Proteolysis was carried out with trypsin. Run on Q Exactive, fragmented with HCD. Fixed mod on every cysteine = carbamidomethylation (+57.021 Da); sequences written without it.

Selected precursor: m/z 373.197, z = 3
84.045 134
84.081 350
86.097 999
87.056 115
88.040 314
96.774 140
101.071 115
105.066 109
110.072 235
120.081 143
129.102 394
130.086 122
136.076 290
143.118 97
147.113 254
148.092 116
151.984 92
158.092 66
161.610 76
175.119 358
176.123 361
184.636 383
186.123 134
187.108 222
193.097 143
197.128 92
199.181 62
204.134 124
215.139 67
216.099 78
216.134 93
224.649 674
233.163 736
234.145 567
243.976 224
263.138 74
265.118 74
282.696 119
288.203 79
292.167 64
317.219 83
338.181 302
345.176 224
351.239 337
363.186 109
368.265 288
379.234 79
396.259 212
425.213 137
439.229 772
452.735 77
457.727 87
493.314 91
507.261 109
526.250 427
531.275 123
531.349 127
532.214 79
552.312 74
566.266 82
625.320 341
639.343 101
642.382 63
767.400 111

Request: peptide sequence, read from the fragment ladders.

The precursor ion (m/z 373.197, charge 3+) has a neutral mass of 1116.569 Da.

Reading the y ions from the C-terminus, with water plus a proton (19.018) as the start:
y1 175.119: +156.101 = R
y2 338.181: +163.062 = Y
y3 439.229: +101.048 = T
y4 552.312: +113.083 = L/I
y5 639.343: +87.031 = S
y6 767.400: +128.057 = Q
Interval from the last y ion to the full peptide (MH+): 350.18 = a stretch that the mass alone does not identify

These steps get as far as <gap 350.18>QSLTYR, leaving the gaps open. Each L may be isoleucine.

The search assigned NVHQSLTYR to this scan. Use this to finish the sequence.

- NVH: calculated 350.170, observed 350.18
Whole peptide: calculated 1116.568 Da, measured 1116.569.

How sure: secure, 99%
Annotation: {"immonium L/I": 86.097, "y3": 439.229, "y1": 175.119, "y2": 338.181, "immonium Y": 136.076, "immonium H": 110.072, "immonium Q-NH3": 84.045, "a2": 186.123, "a1": 87.056, "immonium Q": 101.071, "y6": 767.400, "y5": 639.343, "b5": 566.266, "y7++": 452.735, "y4": 552.312, "y1-NH3": 158.092}